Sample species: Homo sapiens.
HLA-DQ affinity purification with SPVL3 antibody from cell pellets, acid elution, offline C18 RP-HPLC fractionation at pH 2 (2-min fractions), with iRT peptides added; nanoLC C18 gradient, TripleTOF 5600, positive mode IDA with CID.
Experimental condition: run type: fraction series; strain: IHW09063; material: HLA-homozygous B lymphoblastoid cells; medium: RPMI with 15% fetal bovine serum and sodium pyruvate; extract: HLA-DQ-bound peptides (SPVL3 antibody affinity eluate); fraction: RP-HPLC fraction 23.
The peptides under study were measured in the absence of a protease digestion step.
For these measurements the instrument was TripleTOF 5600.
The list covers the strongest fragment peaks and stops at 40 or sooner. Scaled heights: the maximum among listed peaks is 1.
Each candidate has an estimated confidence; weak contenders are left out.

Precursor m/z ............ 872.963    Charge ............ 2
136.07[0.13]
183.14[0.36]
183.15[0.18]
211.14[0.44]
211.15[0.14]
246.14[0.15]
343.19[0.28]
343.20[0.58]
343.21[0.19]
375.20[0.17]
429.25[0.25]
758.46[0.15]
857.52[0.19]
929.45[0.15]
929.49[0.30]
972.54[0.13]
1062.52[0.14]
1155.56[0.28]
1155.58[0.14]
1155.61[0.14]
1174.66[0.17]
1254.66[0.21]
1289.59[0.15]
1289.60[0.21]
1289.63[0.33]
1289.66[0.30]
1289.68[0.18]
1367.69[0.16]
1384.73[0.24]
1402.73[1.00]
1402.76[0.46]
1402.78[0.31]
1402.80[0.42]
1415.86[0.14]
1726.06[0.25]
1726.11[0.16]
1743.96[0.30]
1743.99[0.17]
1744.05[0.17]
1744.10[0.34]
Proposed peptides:
- LNFVKGVVDSDDLPLN	good, 90%
Modified residues: none
Matched intensity: 32%
Bond coverage: 7 of 15
Source protein: Endoplasmin (HSP90B1, P14625)
Location: 430-445
Observed mass: 1743.911 Da
Identified fragments: 246.14 -> y2; 343.20 -> y3; 375.20 -> b3; 758.46 -> b7; 857.52 -> b8; 429.25 -> b8++; 972.54 -> b9; 1289.63 -> b12; 1402.73 -> b13; 1384.73 -> b13-H2O